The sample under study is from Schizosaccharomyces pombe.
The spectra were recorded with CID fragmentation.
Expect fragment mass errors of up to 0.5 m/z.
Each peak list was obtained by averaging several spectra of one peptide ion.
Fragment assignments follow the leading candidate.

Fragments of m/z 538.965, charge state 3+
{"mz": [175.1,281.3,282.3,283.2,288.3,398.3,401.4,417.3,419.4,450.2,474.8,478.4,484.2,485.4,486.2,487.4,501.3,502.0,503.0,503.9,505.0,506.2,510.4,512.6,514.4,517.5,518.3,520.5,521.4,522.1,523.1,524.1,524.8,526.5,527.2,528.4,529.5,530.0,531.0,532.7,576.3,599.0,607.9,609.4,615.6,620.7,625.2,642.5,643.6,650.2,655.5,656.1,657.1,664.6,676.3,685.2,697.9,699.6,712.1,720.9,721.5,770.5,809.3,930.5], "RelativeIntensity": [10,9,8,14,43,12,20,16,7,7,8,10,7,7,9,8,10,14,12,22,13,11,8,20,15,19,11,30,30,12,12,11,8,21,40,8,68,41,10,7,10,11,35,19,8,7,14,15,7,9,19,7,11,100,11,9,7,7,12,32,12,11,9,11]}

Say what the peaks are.
175.1 [y1 +R] | 288.3 [y2 +L] | 401.4 [y3 +L] | 514.4 [y4 +L] | 642.5 [y5 +Q] | 770.5 [y7 +GA] | 450.2 [y8^2 +E] | 609.4 [y12^2] | 398.3 [b4] | 485.4 [b5 +S] | 607.9 [b13^2] | 664.6 [b14^2 +L] | 720.9 [b15^2 +L] | 699.6 [y14-H2O^2] | 281.3 [b3-H2O] | 478.4 [b11-H2O^2] | 599.0 [b13-H2O^2] | 655.5 [b14-H2O^2] | 712.1 [b15-H2O^2] | 643.6 [y5+i]

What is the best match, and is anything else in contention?
QAVVSSGSEGAQLLLR (0.99)

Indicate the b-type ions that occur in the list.
b4, b5, b13, b14 and b15.

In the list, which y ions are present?
y1, y2, y3, y4, y5, y7, y8 and y12.